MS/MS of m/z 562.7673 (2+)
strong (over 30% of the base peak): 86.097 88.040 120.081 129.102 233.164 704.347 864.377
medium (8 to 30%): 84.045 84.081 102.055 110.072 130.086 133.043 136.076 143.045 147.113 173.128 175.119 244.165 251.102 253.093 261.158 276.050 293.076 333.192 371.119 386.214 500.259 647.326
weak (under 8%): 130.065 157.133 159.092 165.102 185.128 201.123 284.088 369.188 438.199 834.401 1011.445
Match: LFC[Carbamidomethyl]GFNPNR
Confidence: confident, 99%
Molecular formula: C50H73N15O13S
Calculated monoisotopic mass: 1123.5233 Da
Precursor error: -2.9 ppm
Matched intensity: 49%
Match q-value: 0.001
Source protein: Major outer membrane protein OmpA (PBR_1963, D8DWD3)
Residues: 114-122
Organism: Segatella baroniae
Observed mass: 1123.520 Da
Fragment assignments:
| m/z | ion |
|---|---|
| 86.097 | imm. L/I |
| 120.081 | imm. F |
| 133.043 | imm. C(cam) |
| 175.119 | y1 |
| 233.164 | a2 |
| 261.158 | b2 |
| 369.188 | y3-NH3 |
| 386.214 | y3 |
| 500.259 | y4 |
| 647.326 | y5 |
| 704.347 | y6 |
| 864.377 | y7 |
| 1011.445 | y8 |

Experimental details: Sample organism: Segatella baroniae B14. Recorded for this sample: strain: B14; material: cells; medium: M2-B. Protease used: trypsin. Acquisition: HCD on Q Exactive HF.